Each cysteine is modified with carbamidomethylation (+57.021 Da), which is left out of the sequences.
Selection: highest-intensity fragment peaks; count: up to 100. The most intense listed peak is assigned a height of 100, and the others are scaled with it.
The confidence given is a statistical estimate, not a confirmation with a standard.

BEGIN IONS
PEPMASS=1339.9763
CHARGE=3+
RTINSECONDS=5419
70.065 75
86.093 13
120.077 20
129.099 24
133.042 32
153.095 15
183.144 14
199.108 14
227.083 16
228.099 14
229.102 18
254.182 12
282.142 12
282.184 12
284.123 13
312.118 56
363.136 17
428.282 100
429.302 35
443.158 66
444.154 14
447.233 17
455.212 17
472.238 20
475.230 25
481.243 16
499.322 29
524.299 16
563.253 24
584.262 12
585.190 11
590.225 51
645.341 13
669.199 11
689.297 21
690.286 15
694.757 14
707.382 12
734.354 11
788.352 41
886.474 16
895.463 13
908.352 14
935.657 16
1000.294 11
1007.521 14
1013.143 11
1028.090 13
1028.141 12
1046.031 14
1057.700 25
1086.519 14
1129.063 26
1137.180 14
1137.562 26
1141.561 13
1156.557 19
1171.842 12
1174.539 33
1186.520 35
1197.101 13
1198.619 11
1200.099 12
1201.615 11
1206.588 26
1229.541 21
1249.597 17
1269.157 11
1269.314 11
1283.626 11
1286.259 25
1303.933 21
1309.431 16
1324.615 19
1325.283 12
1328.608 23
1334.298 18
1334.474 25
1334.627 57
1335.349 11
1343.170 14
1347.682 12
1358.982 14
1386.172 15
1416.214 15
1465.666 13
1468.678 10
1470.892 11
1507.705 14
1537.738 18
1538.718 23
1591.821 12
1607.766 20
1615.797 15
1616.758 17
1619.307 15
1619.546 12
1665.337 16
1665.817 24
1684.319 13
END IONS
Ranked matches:
#1 [Formyl]-DAPMFVVGVNEHEYKPELDIVSNASCTTNCLAPLAK | uncertain, 40%
Precursor neutral mass: 4016.907 Da
Peak annotations: y4 = 428.282 | imm P = 70.065 | b4 = 443.158 | prec-NH3+++ 13C = 1334.627 | b3 = 312.118 | b5 = 590.225 | b7 = 788.352 | imm C(cam) = 133.042 | y5 = 499.322 | y21++ = 1137.562 | y21-NH3++ = 1129.063 | b6 = 689.297 | y15 = 1607.766 | b20++ = 1156.557 | b12 = 1324.615 | prec-NH3+++ = 1334.298 | y27++ = 1537.738 | b22++ = 1249.597 | int(CTT) = 363.136 | int(PELD) = 455.212 | y8 = 886.474 | y30++ = 1665.337 | y29++ = 1615.797 | y25++ = 1416.214 | b27-NH3++ = 1507.705 | b21-H2O++ = 1197.101 | a3 = 284.123 | b26++ = 1465.666 | y24++ = 1347.682 | int(LAP) = 282.184 | y22++ = 1201.615

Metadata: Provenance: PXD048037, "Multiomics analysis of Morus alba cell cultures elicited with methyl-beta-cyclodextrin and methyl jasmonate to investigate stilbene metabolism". Sample organism: Morus alba. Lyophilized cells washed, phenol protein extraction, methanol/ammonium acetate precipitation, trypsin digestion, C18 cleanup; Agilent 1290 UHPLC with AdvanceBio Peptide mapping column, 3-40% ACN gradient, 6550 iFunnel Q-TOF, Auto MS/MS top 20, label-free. Digest: trypsin. MS instrument: 6550 iFunnel Q-TOF LC/MS | fragmentation: CID.